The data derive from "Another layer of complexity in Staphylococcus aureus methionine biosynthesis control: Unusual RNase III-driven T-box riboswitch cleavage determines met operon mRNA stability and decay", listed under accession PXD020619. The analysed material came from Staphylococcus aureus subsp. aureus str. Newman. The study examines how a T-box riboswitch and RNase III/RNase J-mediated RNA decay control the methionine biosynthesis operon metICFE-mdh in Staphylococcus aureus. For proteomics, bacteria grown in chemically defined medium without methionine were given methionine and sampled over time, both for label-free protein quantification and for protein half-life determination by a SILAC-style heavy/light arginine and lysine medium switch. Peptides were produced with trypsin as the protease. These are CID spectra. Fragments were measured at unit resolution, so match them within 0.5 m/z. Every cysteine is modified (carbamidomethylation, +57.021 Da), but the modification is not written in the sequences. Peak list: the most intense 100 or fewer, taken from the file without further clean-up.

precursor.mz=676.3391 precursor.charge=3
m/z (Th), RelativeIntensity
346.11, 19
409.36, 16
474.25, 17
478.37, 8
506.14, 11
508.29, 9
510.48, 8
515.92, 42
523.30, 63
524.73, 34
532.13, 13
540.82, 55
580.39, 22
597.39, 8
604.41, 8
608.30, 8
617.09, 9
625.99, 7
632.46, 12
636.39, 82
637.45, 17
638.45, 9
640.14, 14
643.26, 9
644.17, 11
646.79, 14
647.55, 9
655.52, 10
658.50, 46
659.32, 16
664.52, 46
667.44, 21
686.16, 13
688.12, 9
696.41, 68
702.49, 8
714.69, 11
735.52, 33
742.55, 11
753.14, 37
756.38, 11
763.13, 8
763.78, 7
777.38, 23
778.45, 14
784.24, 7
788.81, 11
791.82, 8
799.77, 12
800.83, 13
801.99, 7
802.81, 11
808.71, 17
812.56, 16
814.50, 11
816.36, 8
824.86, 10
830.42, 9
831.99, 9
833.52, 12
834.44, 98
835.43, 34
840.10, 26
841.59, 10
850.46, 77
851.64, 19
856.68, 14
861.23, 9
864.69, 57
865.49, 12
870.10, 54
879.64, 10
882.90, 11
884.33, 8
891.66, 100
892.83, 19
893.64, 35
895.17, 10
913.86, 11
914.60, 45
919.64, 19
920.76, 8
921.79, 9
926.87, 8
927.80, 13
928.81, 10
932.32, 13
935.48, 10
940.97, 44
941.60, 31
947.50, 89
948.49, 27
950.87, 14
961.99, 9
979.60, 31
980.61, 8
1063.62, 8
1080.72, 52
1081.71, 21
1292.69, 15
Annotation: no ion series assigned
Match: no peptide assigned